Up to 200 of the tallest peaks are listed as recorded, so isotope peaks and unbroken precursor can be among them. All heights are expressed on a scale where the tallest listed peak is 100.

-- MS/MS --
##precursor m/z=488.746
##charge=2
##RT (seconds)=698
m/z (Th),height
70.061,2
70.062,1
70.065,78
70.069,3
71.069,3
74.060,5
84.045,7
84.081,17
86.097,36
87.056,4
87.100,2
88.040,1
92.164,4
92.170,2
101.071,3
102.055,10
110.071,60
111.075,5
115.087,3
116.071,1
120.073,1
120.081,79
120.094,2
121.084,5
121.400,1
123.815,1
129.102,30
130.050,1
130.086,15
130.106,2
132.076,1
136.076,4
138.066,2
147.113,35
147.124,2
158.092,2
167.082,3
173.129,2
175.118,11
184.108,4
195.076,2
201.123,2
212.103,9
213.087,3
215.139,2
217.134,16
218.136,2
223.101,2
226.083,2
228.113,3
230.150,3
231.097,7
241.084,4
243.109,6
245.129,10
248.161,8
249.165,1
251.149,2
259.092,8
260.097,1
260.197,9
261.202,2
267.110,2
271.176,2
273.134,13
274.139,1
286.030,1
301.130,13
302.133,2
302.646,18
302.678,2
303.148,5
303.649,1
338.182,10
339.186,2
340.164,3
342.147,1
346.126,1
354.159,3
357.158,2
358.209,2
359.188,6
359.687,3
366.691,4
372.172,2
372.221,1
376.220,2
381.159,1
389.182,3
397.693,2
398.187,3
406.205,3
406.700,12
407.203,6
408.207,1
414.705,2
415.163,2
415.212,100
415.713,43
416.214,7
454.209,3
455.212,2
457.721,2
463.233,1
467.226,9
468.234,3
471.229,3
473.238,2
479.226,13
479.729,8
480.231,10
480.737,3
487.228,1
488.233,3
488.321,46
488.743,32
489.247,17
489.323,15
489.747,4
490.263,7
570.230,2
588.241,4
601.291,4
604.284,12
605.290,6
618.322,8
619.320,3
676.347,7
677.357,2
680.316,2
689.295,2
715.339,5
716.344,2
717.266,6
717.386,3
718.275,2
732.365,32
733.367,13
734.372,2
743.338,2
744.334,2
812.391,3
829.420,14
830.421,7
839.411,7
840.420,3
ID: FPNQNQTK (prob. 0.99)
Mods: none; Chemical formula: C42H65N13O14; Cleavages seen: 6 of 7; From protein: Cytochrome c oxidase subunit 6B1 (Cox6b1, P56391); Residues: 21-28
Peak assignments: 70.065 = immonium P, 71.069 = immonium P iso1, 74.060 = immonium T, 84.045 = immonium Q-NH3, 84.081 = immonium K-NH3, 87.056 = immonium N, 101.071 = immonium Q, 120.081 = immonium F, 121.084 = immonium F iso1, 129.102 = y1-H2O, 130.086 = y1-NH3, 130.106 = y1-H2O iso1, 147.113 = y1, 184.108 = internal-PN-CO, 212.103 = internal-PN, 217.134 = a2, 218.136 = a2 iso1, 230.150 = y2-H2O, 243.109 = internal-NQ, 245.129 = b2, 248.161 = y2, 249.165 = y2 iso1, 340.164 = internal-PNQ, 342.147 = b3-NH3, 358.209 = y3-H2O, 359.188 = y3-NH3, 376.220 = y3, 406.205 = y7-H2O 2+, 406.700 = y7-NH3 2+, 407.203 = y7-NH3 2+ iso1, 415.212 = y7 2+, 415.713 = y7 2+ iso1, 416.214 = y7 2+ iso2, 454.209 = internal-PNQN, 455.212 = internal-PNQN iso1, 473.238 = y4-NH3, 601.291 = y5-NH3, 618.322 = y5, 619.320 = y5 iso1, 715.339 = y6-NH3, 716.344 = y6-NH3 iso1, 732.365 = y6, 733.367 = y6 iso1, 734.372 = y6 iso2, 812.391 = y7-NH3, 829.420 = y7, 830.421 = y7 iso1

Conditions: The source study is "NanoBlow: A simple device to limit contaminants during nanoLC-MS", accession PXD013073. Origin (species): Mus musculus. Sample details: material: brain tryptic digest; dose: 500 ng peptide injected. Digestion enzyme: trypsin. Setup: Q Exactive, HCD.